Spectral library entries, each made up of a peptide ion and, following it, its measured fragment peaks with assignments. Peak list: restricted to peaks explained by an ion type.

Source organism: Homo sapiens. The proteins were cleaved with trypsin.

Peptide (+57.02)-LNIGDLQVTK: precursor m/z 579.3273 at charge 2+
285.154 (28%) b2 / 414.198 (5%) internal GDLQ / 475.289 (9%) y4 / 570.287 (6%) b5
588.371 (9%) y5 / 703.397 (10%) y6 / 742.404 (10%) y7-H2O / 760.419 (100%) y7
873.501 (63%) y8 / 893.477 (6%) b8-NH3 / 970.515 (8%) y9-NH3 / 987.547 (59%) y9
Confidence: high, 85%

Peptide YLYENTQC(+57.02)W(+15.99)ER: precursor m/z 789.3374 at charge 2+
249.159 (68%) a2 / 277.153 (36%) b2 / 293.112 (12%) internal YE / 304.157 (15%) y2
406.196 (9%) internal LYE / 407.157 (9%) internal YEN / 440.219 (36%) b3 / 488.224 (24%) y3-H2O
506.240 (22%) y3 / 560.719 (13%) y8-H2O²⁺ / 642.258 (16%) y9-H2O²⁺ / 642.757 (21%) y9-NH3²⁺
648.259 (12%) y4-H2O / 651.264 (48%) y9²⁺ / 666.266 (57%) y4 / 683.298 (9%) b5
699.302 (7%) y10-NH3²⁺ / 707.796 (7%) y10²⁺ / 766.330 (6%) b6-H2O / 780.323 (10%) prec-H2O²⁺
780.825 (15%) prec-NH3²⁺ / 794.324 (35%) y5 / 895.366 (22%) y6 / 912.404 (9%) b7
992.388 (16%) y7-NH3 / 1009.420 (100%) y7 / 1054.425 (8%) b8-H2O / 1120.456 (6%) y8-H2O
1138.458 (41%) y8 / 1139.456 (42%) y8 iso1 / 1284.518 (8%) y9-NH3 / 1301.529 (51%) y9
Confidence: high, 90%

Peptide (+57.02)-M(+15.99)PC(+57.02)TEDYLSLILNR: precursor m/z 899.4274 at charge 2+
289.163 (18%) y2 / 385.220 (18%) y3-NH3 / 402.244 (100%) y3 / 462.151 (6%) b3
499.201 (6%) b4-CH4SO / 515.327 (81%) y4 / 545.194 (7%) b4-H2O / 563.193 (14%) b4
628.415 (31%) y5 / 692.236 (10%) b5 / 715.448 (91%) y6 / 743.266 (6%) b6-CH4SO
797.404 (13%) y13²⁺ / 797.901 (16%) y13²⁺ iso1 / 810.533 (6%) y7-H2O / 828.532 (56%) y7
867.429 (88%) prec-CH4SO²⁺ / 890.431 (14%) prec-H2O²⁺ / 970.334 (10%) b7 / 991.599 (15%) y8
1083.406 (12%) b8 / 1106.614 (28%) y9 / 1235.677 (7%) y10 / 1336.701 (16%) y11
1496.742 (9%) y12
Confidence: high, 90%